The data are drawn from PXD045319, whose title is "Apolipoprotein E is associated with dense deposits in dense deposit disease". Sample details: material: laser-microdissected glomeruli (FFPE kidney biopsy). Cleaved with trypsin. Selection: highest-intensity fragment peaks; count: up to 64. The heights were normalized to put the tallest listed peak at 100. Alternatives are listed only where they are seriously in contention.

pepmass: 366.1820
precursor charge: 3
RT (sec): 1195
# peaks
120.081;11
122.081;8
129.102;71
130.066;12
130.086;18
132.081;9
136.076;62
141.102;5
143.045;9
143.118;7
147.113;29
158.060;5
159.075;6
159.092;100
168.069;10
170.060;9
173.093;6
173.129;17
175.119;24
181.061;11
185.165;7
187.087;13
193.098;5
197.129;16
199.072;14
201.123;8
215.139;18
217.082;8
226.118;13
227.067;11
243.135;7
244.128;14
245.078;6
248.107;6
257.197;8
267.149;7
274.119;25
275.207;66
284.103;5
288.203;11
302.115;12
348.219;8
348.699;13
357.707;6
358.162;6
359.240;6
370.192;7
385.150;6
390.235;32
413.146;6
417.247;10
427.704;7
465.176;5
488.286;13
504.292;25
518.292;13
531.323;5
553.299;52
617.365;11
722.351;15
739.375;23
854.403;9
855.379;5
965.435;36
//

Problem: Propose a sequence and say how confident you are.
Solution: IQ(deam)DWYDKK
Certainty: secure

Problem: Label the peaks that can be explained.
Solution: 159.092 = immonium W, 129.102 = y1-H2O, 275.207 = y2, 136.076 = immonium Y, 553.299 = y4, 965.435 = y7-H2O, 390.235 = y3, 147.113 = y1, 274.119 = internal DW-CO, 739.375 = y5, 215.139 = a2, 130.086 = y1-NH3, 722.351 = y5-NH3, 244.128 = internal DK, 302.115 = internal DW, 854.403 = y6, 257.197 = y2-H2O, 217.082 = internal Q(deam)D-CO, 243.135 = b2, 370.192 = y5(2+), 427.704 = y6(2+), 358.162 = b3, 245.078 = internal Q(deam)D, 465.176 = internal DWY

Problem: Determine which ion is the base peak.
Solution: m/z 159.092 represents immonium W, namely the immonium ion of tryptophan.

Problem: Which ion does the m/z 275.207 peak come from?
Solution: Identity of m/z 275.207: y2 - the last 2 residues (KK), charge 1+.

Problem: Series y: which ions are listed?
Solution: y1, y2, y3, y4, y5 and y6.